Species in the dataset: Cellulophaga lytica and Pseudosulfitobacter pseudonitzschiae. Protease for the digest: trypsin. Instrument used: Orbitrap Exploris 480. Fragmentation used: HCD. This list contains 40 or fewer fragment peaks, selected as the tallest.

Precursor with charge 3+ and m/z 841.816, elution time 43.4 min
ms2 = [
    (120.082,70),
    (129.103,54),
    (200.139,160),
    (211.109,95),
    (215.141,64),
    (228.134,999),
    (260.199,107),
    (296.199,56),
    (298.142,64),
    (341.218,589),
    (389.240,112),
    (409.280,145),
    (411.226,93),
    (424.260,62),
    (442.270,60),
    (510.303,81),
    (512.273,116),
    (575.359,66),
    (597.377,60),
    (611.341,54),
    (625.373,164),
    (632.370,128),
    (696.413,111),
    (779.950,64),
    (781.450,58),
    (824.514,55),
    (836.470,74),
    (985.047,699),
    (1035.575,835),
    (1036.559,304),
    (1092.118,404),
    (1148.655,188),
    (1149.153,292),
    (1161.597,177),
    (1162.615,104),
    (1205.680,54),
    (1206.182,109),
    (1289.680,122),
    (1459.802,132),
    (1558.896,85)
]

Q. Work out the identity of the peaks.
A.
ion	m/z
y1-H2O	129.103
a2	200.139
b2-NH3	211.109
internal-IT	215.141
b2	228.134
y2	260.199
internal-PAE	298.142
b3	341.218
y3	389.240
internal-PAEI	411.226
internal-NLIT	442.270
y15++	779.950
y16++	836.470
y19++	985.047
y20++	1035.575
y21++	1092.118
y22++	1148.655
y22++ isotope	1149.153
y11	1161.597
y23++	1205.680
y23++ isotope	1206.182
y12	1289.680
y14	1459.802
y15	1558.896

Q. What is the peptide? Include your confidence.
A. {"INLITPAEIVGLKGDDTLTAVEIK": 0.99}

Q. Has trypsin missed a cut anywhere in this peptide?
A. Number missed: 1, directly after K13.

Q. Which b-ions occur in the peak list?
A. b2 and b3.

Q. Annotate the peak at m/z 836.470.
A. The annotation at m/z 836.470 is y16++, which stands for the last 16 residues (IVGLKGDDTLTAVEIK), charge 2+.

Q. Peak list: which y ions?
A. y2, y3, y11, y12, y14, y15, y16, y19, y20, y21, y22 and y23.